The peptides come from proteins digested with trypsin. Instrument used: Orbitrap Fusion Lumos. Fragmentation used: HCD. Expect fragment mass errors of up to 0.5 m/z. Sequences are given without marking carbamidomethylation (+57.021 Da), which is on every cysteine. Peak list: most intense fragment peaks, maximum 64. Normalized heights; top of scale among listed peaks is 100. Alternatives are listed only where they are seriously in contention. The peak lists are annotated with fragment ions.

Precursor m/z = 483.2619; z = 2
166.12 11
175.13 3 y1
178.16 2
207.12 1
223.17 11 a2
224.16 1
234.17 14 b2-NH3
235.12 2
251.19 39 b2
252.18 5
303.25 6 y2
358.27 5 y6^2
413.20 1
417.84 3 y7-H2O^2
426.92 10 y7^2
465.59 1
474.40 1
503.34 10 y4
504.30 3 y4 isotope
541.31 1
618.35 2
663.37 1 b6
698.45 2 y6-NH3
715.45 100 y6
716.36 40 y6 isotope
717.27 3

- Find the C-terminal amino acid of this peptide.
  R, that is, arginine.

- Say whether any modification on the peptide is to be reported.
  No, nothing to report.

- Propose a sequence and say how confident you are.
  LHPDAEKR [confident]